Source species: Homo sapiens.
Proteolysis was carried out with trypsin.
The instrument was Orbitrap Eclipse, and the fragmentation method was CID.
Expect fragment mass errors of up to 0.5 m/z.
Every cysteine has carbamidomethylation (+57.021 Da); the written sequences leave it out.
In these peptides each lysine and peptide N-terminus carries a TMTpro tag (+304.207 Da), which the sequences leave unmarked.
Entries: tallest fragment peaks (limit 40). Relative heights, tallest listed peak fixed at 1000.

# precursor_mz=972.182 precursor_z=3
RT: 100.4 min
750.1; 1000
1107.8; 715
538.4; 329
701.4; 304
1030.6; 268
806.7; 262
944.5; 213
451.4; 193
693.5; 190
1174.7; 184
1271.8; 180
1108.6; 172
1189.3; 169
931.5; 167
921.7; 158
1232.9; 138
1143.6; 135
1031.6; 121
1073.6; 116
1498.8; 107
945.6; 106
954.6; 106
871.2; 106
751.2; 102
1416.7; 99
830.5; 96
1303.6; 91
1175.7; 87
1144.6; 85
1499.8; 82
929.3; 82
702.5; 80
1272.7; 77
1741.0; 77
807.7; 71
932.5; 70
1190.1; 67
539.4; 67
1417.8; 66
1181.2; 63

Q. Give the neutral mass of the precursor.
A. The m/z less the proton mass (1.00728), all multiplied by 3, is 2913.524 Da.

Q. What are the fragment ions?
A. 451.4 (y1 +K); 538.4 (y2 +S); 701.4 (y3 +Y); 830.5 (y4 +E); 944.5 (y5 +N); 1073.6 (y6 +E); 1174.7 (y7 +T); 1303.6 (y8 +E); 1416.7 (y9 +L); 931.5 (b5); 1030.6 (b6 +V); 1143.6 (b7 +L); 1271.8 (b8 +Q); 693.5 (b9^2 +N); 1498.8 (b10 +I); 750.1 (b10^2); 806.7 (b11^2 +L); 1741.0 (b12 +E); 871.2 (b12^2); 921.7 (b13^2 +T); 1107.8 (b16^2 +ENE); 1189.3 (b17^2 +Y); 1232.9 (b18^2 +S); 539.4 (y2+i); 702.5 (y3+i); 932.5 (b5+i); 945.6 (y5+i); 1031.6 (b6+i); 1144.6 (b7+i); 1175.7 (y7+i); 1272.7 (b8+i); 1417.8 (y9+i); 1499.8 (b10+i)

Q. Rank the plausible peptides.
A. SYYNVVLQNILETENEYSK
Reliability: 99%
Competing matches: none

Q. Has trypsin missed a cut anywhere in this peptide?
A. The peptide contains none.